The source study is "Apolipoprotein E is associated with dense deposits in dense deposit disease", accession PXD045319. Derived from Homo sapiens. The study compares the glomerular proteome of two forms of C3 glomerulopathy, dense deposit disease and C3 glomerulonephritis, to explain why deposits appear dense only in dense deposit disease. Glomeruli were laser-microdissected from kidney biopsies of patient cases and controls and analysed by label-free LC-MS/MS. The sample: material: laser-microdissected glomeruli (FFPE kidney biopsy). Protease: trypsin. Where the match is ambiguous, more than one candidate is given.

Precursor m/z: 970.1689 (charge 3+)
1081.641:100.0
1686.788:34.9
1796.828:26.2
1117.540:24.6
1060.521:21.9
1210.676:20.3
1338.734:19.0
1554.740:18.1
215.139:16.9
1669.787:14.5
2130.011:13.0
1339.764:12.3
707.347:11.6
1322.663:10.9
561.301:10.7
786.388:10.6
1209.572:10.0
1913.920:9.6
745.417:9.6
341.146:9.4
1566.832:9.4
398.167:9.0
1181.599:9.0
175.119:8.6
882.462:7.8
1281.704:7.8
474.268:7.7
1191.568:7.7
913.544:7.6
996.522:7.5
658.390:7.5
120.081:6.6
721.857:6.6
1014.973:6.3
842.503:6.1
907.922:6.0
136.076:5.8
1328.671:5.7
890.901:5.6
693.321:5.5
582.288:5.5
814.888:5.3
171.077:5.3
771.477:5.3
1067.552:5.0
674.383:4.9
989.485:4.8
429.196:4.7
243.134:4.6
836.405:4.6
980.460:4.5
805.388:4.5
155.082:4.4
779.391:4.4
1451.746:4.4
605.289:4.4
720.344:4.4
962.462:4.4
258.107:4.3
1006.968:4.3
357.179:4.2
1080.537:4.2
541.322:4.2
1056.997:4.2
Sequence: AQLQHEAGPGAGPGADLGAEPAAALALLGER (high, 99%)
Modifications: none
Formula: C125H202N38O42
Monoisotopic mass: 2907.4839 Da
Precursor error: +0.3 ppm
Matched intensity: 45%
Bond coverage: 15 of 30
Protein match: Angiopoietin-related protein 6 (ANGPTL6, Q8NI99)
Residues: 112-142
Species: Homo sapiens
Precursor neutral mass: 2907.485 Da
Residues the ladder does not order: A1-E6, A7-G10, P13-A15, D16-L17, P21-A22, A26-L27, L28-E30
Ion assignments: {"155.082": "internal GP", "175.119": "y1", "258.107": "internal EAG", "341.146": "internal PGAD", "357.179": "internal GADL", "474.268": "y4", "541.322": "y11 2+", "658.390": "y6", "707.347": "b6", "720.344": "b16-H2O 2+", "771.477": "y7", "805.388": "b18-H2O 2+", "842.503": "y8", "913.544": "y9", "989.485": "b10", "1060.521": "b11", "1081.641": "y11", "1117.540": "b12", "1210.676": "y12", "1281.704": "y13", "1338.734": "y14", "1566.832": "y16"}